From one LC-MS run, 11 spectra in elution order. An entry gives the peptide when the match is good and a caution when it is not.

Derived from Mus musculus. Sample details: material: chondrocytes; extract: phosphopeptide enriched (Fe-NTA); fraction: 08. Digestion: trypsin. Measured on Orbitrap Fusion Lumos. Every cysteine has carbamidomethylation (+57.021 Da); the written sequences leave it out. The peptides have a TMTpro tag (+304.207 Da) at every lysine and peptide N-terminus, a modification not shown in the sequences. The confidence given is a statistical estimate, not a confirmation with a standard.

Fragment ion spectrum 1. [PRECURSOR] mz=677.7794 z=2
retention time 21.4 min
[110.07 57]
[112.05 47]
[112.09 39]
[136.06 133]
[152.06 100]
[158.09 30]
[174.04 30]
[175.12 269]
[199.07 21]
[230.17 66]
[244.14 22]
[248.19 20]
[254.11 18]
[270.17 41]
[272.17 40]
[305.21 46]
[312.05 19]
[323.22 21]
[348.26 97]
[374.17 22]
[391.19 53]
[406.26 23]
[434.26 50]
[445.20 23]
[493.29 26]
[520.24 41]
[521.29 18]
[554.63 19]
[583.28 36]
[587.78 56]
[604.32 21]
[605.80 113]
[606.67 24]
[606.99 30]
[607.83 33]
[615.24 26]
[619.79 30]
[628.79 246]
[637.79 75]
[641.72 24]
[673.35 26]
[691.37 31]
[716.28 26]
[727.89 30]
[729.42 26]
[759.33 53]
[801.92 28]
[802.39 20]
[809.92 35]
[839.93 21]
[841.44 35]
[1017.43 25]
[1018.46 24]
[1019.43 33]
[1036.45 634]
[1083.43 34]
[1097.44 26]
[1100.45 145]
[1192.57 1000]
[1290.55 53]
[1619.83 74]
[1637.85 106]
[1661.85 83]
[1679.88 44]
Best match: ESM(+15.99)S(+79.97)ETDR 0.95
Chemical formula: C43[13C]7H85N12[15N]2O25PS
Protein's organism: Mus musculus
Neutral mass: 1353.544 Da
What each peak is:
175.12: y1
628.79: precursor-H3PO4^2
391.19: y3
434.26: b1
305.21: intact tag
520.24: y4
112.09: immonium R-NH3
158.09: y1-NH3
493.29: a2
406.26: a1
374.17: y3-NH3
604.32: b3-CH4SO
521.29: b2

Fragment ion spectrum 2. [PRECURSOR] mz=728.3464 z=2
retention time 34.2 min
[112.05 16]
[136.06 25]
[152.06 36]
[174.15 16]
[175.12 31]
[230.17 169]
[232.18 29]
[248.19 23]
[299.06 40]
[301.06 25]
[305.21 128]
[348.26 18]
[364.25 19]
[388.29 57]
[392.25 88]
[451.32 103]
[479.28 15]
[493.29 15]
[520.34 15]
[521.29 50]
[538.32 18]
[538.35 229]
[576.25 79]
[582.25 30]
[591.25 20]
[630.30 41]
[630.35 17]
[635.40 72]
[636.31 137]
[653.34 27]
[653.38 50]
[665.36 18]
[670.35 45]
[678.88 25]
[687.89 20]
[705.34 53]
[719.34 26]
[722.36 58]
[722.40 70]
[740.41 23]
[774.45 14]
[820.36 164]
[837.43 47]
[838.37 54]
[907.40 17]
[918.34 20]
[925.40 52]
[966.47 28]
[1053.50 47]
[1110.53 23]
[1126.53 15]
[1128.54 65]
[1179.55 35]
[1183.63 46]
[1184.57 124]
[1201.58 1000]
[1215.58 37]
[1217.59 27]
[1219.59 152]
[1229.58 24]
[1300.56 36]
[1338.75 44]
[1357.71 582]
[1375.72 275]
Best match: SEDS(+79.97)DSK 0.99
Chemical formula: C44[13C]14H97N10[15N]4O26P
Protein's organism: Mus musculus
Neutral mass: 1454.678 Da
What each peak is:
538.35: y2
636.31: b3
305.21: intact tag
451.32: y1
392.25: b1
722.40: y4-H3PO4
705.34: b4-H3PO4
521.29: b2
653.38: y3
837.43: y5-H3PO4
966.47: y6-H3PO4
719.34: precursor-H2O^2
918.34: b5
364.25: a1
907.40: b6-H3PO4
493.29: a2
520.34: y2-H2O

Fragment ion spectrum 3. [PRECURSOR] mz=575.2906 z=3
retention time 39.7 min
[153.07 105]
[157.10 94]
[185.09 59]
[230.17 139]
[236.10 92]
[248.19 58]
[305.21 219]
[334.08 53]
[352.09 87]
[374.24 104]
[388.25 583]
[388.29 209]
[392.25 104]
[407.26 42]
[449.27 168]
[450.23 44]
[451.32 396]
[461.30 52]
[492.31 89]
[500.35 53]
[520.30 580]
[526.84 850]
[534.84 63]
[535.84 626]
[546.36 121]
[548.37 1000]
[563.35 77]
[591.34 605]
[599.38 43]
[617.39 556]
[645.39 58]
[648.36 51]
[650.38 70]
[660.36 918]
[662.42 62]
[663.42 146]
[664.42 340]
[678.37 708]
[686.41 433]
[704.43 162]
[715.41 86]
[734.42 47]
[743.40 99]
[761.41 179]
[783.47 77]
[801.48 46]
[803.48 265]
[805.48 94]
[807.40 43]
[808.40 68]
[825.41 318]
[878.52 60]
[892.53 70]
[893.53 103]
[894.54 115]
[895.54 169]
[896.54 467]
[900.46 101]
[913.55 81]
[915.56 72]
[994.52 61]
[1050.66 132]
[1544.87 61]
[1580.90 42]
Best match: SGAASM(+15.99)PSS(+79.97)PK 0.95
Chemical formula: C57[13C]14H121N14[15N]4O26PS
Protein's organism: Mus musculus
Neutral mass: 1722.850 Da
What each peak is:
548.37: y2
660.36: b5-H2O
678.37: b5
591.34: b4
520.30: b3
617.39: y3-H3PO4
451.32: y1
825.41: b6
305.21: intact tag
761.41: b6-CH4SO
449.27: b2
704.43: y4-H3PO4
392.25: b1
157.10: int. PS-CO
492.31: a3
352.09: int. PSS(+79.97)
563.35: a4
650.38: a5
185.09: int. PS
334.08: int. PSS(+79.97)-H2O
801.48: y5-H3PO4
450.23: y5^2
807.40: b6-H2O

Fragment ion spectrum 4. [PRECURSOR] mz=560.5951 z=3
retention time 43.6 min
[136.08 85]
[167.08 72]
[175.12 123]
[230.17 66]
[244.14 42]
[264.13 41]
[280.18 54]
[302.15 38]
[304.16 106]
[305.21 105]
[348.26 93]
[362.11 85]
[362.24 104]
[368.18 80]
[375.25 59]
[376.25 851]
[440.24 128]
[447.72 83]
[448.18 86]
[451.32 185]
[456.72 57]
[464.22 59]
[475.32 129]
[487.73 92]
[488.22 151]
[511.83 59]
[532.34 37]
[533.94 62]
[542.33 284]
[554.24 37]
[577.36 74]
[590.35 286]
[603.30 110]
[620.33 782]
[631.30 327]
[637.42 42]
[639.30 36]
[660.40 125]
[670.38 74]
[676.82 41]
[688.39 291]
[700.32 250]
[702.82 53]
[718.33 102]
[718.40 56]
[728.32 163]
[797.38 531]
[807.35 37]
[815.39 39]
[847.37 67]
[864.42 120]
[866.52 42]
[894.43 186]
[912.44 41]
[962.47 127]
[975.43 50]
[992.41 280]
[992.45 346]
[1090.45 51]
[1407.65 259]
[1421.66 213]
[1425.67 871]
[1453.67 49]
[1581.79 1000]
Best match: GLDQEDYGRS(+79.97)R 0.99
Chemical formula: C60[13C]7H108N19[15N]2O27P
Protein's organism: Mus musculus
Neutral mass: 1678.763 Da
What each peak is:
620.33: y5-H3PO4
992.45: y8-H3PO4
590.35: b3
475.32: b2
962.47: b6
175.12: y1
305.21: intact tag
362.24: b1
136.08: immonium Y
368.18: y6-H3PO4^2
718.40: b4
244.14: y2-H3PO4
554.24: y9-H3PO4^2

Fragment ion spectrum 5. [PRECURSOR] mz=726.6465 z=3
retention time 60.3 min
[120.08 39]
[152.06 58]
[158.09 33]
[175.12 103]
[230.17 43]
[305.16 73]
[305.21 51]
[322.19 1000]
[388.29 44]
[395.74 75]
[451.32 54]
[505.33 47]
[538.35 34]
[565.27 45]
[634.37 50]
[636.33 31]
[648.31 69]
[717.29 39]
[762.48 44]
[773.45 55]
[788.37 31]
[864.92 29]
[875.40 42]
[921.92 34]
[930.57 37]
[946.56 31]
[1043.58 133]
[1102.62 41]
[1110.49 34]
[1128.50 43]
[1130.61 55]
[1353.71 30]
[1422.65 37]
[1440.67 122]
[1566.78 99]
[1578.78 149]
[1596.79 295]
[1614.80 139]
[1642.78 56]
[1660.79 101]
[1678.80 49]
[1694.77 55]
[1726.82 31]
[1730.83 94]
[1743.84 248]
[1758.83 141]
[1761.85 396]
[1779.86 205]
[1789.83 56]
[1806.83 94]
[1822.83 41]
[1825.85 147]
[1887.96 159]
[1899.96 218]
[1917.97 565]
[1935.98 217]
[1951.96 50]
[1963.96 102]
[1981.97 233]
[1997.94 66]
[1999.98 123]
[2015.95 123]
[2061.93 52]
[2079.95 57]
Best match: SLERPSS(+79.97)SAS(+79.97)M(+15.99)AGDFR 0.40 / SLERPSSS(+79.97)AS(+79.97)M(+15.99)AGDFR 0.25 / SLERPS(+79.97)SSAS(+79.97)M(+15.99)AGDFR 0.25
Protein's organism: Mus musculus
Neutral mass: 2176.918 Da
What each peak is for the leading candidate:
322.19: y2
1043.58: b7-H3PO4
175.12: y1
395.74: b4^2
305.16: y2-NH3
648.31: y6-CH4SO
773.45: b4-NH3
1130.61: b8-H3PO4
305.21: intact tag
634.37: b3
505.33: b2
565.27: y5
120.08: immonium F
158.09: y1-NH3

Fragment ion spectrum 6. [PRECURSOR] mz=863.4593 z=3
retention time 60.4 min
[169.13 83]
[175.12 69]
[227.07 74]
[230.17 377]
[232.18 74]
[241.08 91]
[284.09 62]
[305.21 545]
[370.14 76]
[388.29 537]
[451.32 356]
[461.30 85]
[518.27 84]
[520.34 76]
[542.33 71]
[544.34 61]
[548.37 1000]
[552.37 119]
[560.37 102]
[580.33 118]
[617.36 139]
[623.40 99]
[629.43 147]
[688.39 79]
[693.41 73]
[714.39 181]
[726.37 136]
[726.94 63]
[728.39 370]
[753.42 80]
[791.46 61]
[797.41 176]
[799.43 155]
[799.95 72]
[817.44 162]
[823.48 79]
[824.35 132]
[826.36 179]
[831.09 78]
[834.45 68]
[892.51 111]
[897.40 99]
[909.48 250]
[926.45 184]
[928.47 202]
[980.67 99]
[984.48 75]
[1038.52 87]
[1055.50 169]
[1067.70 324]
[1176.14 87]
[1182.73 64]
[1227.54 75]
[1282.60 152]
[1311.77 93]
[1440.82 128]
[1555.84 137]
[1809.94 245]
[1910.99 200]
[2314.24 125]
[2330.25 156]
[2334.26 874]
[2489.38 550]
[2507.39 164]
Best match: SSTLTDEGAKS(+79.97)AEATK 0.90
Chemical formula: C88[13C]21H186N21[15N]6O41P
Protein's organism: Mus musculus
Neutral mass: 2587.356 Da
What each peak is:
305.21: intact tag
451.32: y1
909.48: b6
552.37: y2
580.33: b3
892.51: y6-H3PO4
623.40: y3
1038.52: b7
823.48: y5
693.41: b4
799.95: b10^2
834.45: b11-H3PO4^2
726.94: y9-H3PO4^2
791.46: y10-H3PO4^2

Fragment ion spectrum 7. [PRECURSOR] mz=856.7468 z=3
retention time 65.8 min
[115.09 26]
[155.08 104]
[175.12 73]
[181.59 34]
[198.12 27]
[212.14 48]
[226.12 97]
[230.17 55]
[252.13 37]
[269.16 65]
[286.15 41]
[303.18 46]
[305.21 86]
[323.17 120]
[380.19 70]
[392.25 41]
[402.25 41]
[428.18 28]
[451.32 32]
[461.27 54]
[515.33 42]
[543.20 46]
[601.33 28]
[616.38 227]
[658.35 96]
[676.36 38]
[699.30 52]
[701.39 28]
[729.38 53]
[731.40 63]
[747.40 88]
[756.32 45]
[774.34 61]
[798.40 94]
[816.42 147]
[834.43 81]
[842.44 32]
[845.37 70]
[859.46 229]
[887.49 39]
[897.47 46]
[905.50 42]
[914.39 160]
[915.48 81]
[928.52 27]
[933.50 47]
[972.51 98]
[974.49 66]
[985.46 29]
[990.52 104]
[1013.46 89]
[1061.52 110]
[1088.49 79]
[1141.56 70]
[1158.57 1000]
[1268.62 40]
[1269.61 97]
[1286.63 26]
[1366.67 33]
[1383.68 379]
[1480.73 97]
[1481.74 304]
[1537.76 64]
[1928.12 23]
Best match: SS(+79.97)GTGASVGPPQPSDQDTLVQR 0.95
Chemical formula: C97[13C]7H172N29[15N]2O42P
Protein's organism: Mus musculus
Neutral mass: 2567.219 Da
What each peak is:
1158.57: y10
1383.68: y12
859.46: y7
616.38: y5
914.39: b7-H2O
323.17: int. PPQ
1061.52: y9
990.52: b9-H3PO4
155.08: int. GP
226.12: int. PQ
1269.61: y11-NH3
1480.73: y13
1013.46: b8-H2O
747.40: b6-H3PO4
305.21: intact tag
834.43: b7-H3PO4
1088.49: b9
175.12: y1
380.19: int. GPPQ
845.37: b6
974.49: y8
1537.76: y14
731.40: y6
774.34: b5
461.27: b2-H3PO4
699.30: b4-H2O
933.50: b8-H3PO4
543.20: int. PSDQD
303.18: y2
756.32: b5-H2O
515.33: y4
392.25: b1
286.15: y2-NH3
402.25: y3
1268.62: y11-H2O
676.36: b5-H3PO4
252.13: int. GPP
842.44: y7-NH3
428.18: int. QPSD
198.12: int. PQ-CO
1286.63: y11

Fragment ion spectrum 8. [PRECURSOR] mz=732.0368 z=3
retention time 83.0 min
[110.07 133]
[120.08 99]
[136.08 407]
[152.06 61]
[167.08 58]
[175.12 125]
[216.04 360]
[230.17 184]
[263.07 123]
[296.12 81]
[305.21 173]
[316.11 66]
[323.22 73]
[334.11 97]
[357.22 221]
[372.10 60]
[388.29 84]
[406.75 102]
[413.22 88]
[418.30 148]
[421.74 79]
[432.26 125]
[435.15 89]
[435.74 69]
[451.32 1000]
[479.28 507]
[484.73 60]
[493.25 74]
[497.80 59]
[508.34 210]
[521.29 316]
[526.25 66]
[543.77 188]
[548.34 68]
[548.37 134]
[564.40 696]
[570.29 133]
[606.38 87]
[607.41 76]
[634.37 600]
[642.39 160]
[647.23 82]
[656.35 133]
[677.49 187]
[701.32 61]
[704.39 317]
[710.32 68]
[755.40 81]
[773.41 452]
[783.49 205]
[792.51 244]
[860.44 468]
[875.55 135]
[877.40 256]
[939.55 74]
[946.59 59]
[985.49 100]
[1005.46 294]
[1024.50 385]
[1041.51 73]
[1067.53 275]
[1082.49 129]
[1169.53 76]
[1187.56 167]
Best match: SSPQS(+79.97)PDTAM(+15.99)DLLK 0.99
Chemical formula: C78[13C]14H155N18[15N]4O34PS
Protein's organism: Mus musculus
Neutral mass: 2193.089 Da
What each peak is:
451.32: y1
564.40: y2
479.28: b2
773.41: b5-H3PO4
704.39: b4
792.51: y4
677.49: y3
305.21: intact tag
875.55: y5-CH4SO
985.49: b7-H3PO4
334.11: int. AM(+15.99)D
435.15: int. DTAM(+15.99)
647.23: int. PDTAM(+15.99)D
939.55: y5
548.34: a3
946.59: y6-CH4SO

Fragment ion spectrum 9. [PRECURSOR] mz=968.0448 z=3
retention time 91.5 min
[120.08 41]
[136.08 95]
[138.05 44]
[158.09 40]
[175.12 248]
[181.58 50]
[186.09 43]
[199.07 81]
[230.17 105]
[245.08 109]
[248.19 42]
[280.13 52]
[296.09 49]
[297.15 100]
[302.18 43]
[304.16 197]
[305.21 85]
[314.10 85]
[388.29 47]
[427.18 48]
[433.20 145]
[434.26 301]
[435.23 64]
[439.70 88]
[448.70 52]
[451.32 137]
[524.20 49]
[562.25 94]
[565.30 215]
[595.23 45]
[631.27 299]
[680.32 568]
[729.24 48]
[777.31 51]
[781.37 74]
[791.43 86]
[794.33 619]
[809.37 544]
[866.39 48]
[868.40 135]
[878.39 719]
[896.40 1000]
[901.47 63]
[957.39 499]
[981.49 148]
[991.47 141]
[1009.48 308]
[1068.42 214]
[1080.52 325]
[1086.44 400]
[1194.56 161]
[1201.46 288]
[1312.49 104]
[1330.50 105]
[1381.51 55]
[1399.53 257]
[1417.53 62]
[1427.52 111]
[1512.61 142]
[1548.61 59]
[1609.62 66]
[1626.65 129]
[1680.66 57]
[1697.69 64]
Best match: EMDESLANLS(+79.97)EDEYYS(+79.97)EEER 0.99
Chemical formula: C108[13C]7H175N25[15N]2O54P2S
Protein's organism: Mus musculus
Neutral mass: 2901.113 Da
What each peak is:
896.40: b5
878.39: b5-H2O
794.33: y6-H3PO4
680.32: b3
809.37: b4
957.39: y7-H3PO4
1086.44: y8-H3PO4
1080.52: b7
1009.48: b6
434.26: b1
631.27: y5-H3PO4
1201.46: y9-H3PO4
175.12: y1
565.30: b2
304.16: y2
1194.56: b8
981.49: a6
433.20: y3
991.47: b6-H2O
868.40: a5
245.08: int. DE
1330.50: y10-H3PO4
136.08: immonium Y
562.25: y4
305.21: intact tag
781.37: a4
729.24: y5
186.09: int. AN
158.09: y1-NH3

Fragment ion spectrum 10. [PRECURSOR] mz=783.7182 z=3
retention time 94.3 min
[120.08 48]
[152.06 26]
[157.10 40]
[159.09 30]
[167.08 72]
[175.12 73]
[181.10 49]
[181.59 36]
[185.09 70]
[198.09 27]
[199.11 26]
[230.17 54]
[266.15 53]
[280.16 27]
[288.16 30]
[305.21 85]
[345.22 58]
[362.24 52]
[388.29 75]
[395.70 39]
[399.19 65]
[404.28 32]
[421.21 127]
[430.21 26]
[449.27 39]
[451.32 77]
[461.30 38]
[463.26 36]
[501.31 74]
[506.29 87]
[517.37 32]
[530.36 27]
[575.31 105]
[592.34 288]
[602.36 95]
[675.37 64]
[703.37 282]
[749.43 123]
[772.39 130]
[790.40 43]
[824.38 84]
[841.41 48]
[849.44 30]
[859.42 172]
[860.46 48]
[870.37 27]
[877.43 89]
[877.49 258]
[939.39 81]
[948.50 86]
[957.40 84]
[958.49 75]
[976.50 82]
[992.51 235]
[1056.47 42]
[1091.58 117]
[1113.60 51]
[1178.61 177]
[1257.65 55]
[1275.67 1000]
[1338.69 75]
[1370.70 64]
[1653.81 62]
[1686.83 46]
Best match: GSGS(+79.97)QSSVPSVDQFTGVGIR 0.98
Chemical formula: C90[13C]7H159N26[15N]2O37P
Protein's organism: Mus musculus
Neutral mass: 2348.133 Da
What each peak is:
1275.67: y12
703.37: b5-H3PO4
877.49: y8
992.51: y9
1178.61: y11
749.43: y7
1091.58: y10
575.31: b4-H3PO4
602.36: y6
877.43: b7-H3PO4
506.29: b3
305.21: intact tag
957.40: b7-H2O
976.50: b8-H3PO4
501.31: y5
175.12: y1
167.08: int. PS-H2O
185.09: int. PS
399.19: int. PSVD
345.22: y3
1257.65: y12-H2O
362.24: b1
120.08: immonium F
860.46: y8-NH3
790.40: b6-H3PO4
1056.47: b8-H2O
157.10: int. GV
449.27: b2
870.37: b6-H2O

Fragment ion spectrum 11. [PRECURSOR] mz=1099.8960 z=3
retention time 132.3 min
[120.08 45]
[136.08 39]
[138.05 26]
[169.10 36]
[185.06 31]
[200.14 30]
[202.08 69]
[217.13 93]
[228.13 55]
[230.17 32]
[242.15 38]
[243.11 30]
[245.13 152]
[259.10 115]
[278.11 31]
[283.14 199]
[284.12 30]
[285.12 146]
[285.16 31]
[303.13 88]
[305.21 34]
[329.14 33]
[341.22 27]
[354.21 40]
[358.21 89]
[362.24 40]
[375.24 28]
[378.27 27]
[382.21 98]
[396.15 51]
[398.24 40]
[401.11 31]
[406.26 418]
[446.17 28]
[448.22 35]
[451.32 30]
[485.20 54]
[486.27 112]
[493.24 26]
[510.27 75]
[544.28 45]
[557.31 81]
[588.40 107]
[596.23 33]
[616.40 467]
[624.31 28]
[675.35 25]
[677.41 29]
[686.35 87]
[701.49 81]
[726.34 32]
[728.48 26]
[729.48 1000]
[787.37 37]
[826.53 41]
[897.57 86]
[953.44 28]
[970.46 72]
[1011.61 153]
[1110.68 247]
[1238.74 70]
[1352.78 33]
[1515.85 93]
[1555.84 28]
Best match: TPILPANVQNYGLNIIGEPFLQAETS(+79.97)N 0.75 / TPILPANVQNYGLNIIGEPFLQAET(+79.97)SN 0.15
Protein's organism: Mus musculus
Neutral mass: 3296.666 Da
What each peak is for the leading candidate:
729.48: b4
616.40: b3
406.26: b1
1110.68: b8
283.14: int. PAN
1011.61: b7
245.13: int. PF
486.27: int. PFLQ
588.40: a3
382.21: int. PANV
217.13: int. PF-CO
1515.85: b11
358.21: int. PFL
303.13: y3-H3PO4
686.35: int. PFLQAE
897.57: b6
557.31: int. PFLQA
701.49: a4
510.27: int. PANVQ
1238.74: b9
202.08: y2-H3PO4
228.13: int. VQ
120.08: immonium F
826.53: b5
398.24: int. GLNI
136.08: immonium Y
242.15: int. LQ
169.10: int. PA
448.22: int. NYGL
305.21: intact tag
329.14: int. QAE
1352.78: b10
401.11: y3
278.11: int. NY
285.16: int. ANV
284.12: int. GEP
200.14: int. VQ-CO
243.11: int. QN
1555.84: b12-NH3
624.31: int. PANVQN
341.22: int. LNI
378.27: a1